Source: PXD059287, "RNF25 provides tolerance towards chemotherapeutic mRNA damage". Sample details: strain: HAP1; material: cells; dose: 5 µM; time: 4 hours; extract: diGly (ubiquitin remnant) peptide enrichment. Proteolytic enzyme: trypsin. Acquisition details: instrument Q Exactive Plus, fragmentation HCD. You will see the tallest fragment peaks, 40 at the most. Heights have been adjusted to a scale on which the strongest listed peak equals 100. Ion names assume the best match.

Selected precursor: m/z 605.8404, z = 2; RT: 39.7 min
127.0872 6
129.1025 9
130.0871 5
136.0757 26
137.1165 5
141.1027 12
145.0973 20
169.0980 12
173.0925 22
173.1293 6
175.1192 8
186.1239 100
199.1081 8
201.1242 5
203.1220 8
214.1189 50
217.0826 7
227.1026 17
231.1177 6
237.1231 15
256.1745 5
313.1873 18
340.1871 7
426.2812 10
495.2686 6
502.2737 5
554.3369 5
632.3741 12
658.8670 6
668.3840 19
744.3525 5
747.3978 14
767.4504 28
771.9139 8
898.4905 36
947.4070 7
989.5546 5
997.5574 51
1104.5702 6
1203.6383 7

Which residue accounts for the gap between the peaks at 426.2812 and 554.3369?
With a residue mass of 128.0586, glutamine (Q) matches the gap of 128.0557.

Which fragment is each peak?
256.1745 is y2, 426.2812 is y4, 554.3369 is y5, 668.3840 is y6, 767.4504 is y7, 898.4905 is y8, 997.5574 is y9, 214.1189 is b2, 313.1873 is b3, 137.1165 is y1-H2O, 186.1239 is a2, 203.1220 is int. VM-CO, 231.1177 is int. VM

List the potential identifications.
#1 NVVMVNQGLTK[+8.0142] (almost certain, 99%)

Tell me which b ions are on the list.
b2 and b3.

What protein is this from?
G2/mitotic-specific cyclin-B1 (CCNB1, P14635), residues 386 to 396.

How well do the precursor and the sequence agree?
Against the calculated m/z of 605.8388, the error is +2.6 ppm.